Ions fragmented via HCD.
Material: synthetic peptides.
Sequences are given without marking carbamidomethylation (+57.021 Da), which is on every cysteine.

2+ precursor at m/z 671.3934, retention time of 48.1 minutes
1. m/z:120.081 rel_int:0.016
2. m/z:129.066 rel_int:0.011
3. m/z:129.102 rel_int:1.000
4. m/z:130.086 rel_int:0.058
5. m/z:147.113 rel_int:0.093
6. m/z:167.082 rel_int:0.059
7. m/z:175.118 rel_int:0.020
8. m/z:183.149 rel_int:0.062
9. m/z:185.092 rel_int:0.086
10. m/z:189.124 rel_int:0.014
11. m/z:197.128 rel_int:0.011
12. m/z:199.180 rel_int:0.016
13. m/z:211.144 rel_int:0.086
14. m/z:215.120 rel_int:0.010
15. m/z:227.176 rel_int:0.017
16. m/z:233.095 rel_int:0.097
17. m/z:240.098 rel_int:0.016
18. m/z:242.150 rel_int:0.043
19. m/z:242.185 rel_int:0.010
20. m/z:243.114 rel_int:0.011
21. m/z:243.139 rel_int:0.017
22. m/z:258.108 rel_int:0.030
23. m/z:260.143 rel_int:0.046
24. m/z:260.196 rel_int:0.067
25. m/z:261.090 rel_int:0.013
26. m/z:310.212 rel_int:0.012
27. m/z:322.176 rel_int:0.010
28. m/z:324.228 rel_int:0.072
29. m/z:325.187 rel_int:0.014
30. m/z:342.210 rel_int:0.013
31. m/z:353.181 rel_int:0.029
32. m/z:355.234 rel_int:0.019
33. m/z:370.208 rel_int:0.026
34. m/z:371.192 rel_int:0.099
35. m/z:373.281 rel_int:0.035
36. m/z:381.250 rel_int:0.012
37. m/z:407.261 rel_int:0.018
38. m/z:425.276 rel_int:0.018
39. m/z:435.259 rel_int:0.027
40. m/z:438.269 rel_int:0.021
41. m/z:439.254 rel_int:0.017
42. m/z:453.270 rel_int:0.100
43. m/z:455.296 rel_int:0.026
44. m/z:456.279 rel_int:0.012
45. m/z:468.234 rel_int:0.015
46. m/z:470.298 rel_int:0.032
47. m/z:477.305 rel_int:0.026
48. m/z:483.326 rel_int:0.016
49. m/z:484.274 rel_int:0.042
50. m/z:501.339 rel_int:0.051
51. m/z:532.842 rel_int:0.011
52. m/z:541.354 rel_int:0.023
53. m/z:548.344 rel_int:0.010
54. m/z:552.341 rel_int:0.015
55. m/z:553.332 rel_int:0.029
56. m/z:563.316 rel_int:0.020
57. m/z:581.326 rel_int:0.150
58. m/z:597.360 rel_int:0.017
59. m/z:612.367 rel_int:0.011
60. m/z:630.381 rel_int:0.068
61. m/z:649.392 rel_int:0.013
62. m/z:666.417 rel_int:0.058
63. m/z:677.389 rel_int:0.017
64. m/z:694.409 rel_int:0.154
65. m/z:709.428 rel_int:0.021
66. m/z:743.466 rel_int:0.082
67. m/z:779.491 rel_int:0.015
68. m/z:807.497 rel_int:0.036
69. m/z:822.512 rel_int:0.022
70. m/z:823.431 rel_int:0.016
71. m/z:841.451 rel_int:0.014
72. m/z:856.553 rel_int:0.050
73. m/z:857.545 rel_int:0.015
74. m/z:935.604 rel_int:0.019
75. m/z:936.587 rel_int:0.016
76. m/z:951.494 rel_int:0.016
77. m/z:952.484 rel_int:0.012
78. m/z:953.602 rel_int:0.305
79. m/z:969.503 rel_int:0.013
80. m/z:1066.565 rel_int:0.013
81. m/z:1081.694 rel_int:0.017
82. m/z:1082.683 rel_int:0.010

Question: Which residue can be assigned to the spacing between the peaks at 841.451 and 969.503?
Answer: The spacing of 128.052 matches glutamine (Q), whose residue mass is 128.059.

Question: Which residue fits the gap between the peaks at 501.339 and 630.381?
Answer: They sit 129.042 apart, and that matches glutamate (E) (residue mass 129.043).

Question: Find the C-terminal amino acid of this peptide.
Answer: K, lysine.

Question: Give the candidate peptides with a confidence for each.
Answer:
1) EMKPLLEQLLK (near certain)

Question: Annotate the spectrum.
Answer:
- y_1+, 147.113
- y_2+, 260.196
- y_3+, 373.281
- y_4+, 501.339
- y_5+, 630.381
- y_6+, 743.466
- y_7+, 856.553
- y_8+, 953.602
- y_8++, 477.305
- y_9+, 1081.694
- y_9++, 541.354
- b_2+, 261.090
- b_7+, 841.451
- b_8+, 969.503
- y_1-H2O+, 129.102
- y_1-NH3+, 130.086
- y_2-H2O+, 242.185
- y_4-H2O+, 483.326
- y_5-H2O+, 612.367
- y_9-NH3++, 532.842
- b_7-H2O+, 823.431
- b_8-H2O+, 951.494
- b_8-NH3+, 952.484
- a_2+, 233.095
- int PLL, 324.228
- int LEQ-H2O, 353.181
- int QLL, 355.234
- int LEQ, 371.192
- int PLLE, 453.270
- int LLEQ, 484.274
- int PLLEQ, 581.326
- int PLLEQL, 694.409

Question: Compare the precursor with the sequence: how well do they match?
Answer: A theoretical m/z of 671.3942 puts the error at -1.1 ppm.

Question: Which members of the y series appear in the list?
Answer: y1, y2, y3, y4, y5, y6, y7, y8 and y9.